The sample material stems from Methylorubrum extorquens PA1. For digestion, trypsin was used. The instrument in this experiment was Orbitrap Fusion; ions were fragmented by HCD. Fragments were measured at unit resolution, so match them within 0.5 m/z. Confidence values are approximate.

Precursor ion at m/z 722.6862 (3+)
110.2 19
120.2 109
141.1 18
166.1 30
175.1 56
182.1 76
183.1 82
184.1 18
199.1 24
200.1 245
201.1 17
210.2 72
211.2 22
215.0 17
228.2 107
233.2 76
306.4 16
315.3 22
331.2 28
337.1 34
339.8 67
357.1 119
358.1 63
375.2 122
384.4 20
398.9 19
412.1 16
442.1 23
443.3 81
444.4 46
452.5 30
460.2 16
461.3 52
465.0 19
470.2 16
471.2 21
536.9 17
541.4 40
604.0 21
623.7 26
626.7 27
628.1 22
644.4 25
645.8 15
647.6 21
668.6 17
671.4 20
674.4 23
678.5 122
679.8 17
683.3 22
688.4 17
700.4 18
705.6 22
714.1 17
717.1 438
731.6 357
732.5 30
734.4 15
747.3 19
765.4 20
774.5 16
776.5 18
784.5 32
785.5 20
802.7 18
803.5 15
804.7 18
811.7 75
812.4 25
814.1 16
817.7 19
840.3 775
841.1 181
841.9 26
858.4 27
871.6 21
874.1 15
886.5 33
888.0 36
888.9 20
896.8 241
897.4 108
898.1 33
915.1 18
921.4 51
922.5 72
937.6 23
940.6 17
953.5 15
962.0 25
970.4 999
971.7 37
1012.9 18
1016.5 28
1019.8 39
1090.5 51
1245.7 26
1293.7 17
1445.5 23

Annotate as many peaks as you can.
immonium F 120.2; y2++ 166.1; y1 175.1; a2 200.1; b2-H2O 210.2; b2 228.2; y2 331.2; y5++ 339.8; b3-H2O 357.1; b3 375.2; y3-NH3 443.3; y7++ 461.3; y10++ 604.0; y5 or b13-H2O++ 678.5; y13++ 731.6; b7-H2O 784.5; b7-H2O 13C 785.5; y15++ 840.3; y16++ 896.8; y7 921.4; y17++ 970.4; y9-NH3 1090.5; b12 1245.7; y11 1293.7

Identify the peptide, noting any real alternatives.
QVFIGC(+57.02)PASVADQDAFERR
Chance of being right: 0.99
Alternative assignments: nothing close

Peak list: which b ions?
b2, b3 and b12.

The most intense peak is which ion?
Assignment for m/z 970.4: y17++, i.e. the last 17 residues (FIGCPASVADQDAFERR), charge 2+.